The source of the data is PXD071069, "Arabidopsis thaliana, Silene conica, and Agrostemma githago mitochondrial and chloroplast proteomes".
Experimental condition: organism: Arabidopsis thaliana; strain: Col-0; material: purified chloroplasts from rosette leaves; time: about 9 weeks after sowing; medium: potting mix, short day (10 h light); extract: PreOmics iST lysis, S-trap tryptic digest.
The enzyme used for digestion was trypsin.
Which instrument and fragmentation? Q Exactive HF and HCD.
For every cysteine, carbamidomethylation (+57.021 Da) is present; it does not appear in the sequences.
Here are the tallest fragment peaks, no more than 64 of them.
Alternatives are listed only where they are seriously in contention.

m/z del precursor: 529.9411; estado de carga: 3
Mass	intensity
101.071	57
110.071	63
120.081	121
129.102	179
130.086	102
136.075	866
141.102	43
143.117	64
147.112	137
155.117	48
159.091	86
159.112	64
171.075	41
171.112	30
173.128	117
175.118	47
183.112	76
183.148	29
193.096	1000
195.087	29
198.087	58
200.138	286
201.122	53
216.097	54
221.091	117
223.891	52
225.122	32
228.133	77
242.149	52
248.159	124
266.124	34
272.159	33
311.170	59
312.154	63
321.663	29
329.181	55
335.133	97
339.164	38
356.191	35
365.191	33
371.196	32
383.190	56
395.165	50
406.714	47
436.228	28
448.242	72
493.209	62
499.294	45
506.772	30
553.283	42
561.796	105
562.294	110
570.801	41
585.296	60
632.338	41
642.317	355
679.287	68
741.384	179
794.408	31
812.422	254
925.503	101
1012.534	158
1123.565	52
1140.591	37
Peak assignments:
147.112: y1
248.159: y2
448.242: y4
585.296: y5
642.317: y6
321.663: y6^2
741.384: y7
371.196: y7^2
812.422: y8
406.714: y8^2
925.503: y9
1012.534: y10
506.772: y10^2
221.091: b2
335.133: b3
129.102: y1-18
130.086: y1-17
794.408: y8-18
193.096: a2
143.117: int. AV-28
171.112: int. AV
173.128: int. SL-28
183.112: int. SL-18
195.087: int. GH
198.087: int. QS-18
200.138: int. NI-28
201.122: int. SL
216.097: int. QS
228.133: int. NI
242.149: int. IQ
266.124: int. GHA
272.159: int. SLA
311.170: int. IQS-18
329.181: int. IQS
356.191: int. NIQ
365.191: int. AVGH
395.165: int. GHAE
101.071: imm(Q)
110.071: imm(H)
136.075: imm(Y)
Call: GYNIQSLAVGHAETK
How sure: 0.99
Other candidates: -
Chemical formula: C69H110N20O23
Calculated monoisotopic mass: 1586.8053 Da
Share of listed intensity explained: 80%
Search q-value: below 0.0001
Neutral mass: 1586.801 Da
Residues whose order the peaks leave open: G1-Y2, I4-Q5, A12-E13